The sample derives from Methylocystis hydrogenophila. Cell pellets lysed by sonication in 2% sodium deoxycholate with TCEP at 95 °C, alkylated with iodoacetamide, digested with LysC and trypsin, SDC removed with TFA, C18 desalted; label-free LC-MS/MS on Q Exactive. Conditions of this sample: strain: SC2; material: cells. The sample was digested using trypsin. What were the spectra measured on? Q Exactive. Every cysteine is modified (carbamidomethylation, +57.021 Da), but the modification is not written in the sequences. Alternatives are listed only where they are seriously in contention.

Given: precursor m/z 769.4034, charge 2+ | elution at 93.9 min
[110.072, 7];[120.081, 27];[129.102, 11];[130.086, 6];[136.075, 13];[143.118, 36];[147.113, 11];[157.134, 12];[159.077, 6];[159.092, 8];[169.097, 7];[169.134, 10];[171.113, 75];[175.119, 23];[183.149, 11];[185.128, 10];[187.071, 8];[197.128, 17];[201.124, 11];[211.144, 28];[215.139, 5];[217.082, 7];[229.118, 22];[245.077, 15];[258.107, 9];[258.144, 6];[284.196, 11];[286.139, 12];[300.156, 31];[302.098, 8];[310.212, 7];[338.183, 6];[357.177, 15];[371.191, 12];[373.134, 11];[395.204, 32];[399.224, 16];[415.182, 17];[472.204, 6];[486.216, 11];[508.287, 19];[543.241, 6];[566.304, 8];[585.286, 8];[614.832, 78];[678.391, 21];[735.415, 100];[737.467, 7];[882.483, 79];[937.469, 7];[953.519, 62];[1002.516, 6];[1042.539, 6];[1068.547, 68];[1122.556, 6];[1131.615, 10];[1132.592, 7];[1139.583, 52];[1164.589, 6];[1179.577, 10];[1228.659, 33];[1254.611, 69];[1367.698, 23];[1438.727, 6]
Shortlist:
* VALDADAFGGIIGYR - 99%
Modifications: none; Formula: C70H108N18O21; Precursor error: -0.9 ppm; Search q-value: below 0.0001; Neutral mass: 1536.792 Da; Order not fixed by the main ion series: G10-I11
Annotation: 735.42 y7, 882.48 y8, 171.11 b2, 1254.61 y12, 1068.55 y10, 953.52 y9, 1139.58 y11, 143.12 a2, 395.20 y3, 300.16 internal ALD, 120.08 imm. F, 1367.70 y13, 175.12 y1, 229.12 internal LD, 678.39 y6, 508.29 y4, 415.18 internal LDAD, 399.22 b4, 136.08 imm. Y, 371.19 internal ALDA, 157.13 internal AL-CO, 373.13 internal DADA, 284.20 b3, 201.12 internal LD-CO, 185.13 internal AL, 258.11 internal ADA, 302.10 internal DAD, 585.29 b6, 187.07 internal DA, 1438.73 y14, 159.08 internal DA-CO, 1122.56 y11-NH3, 338.18 y2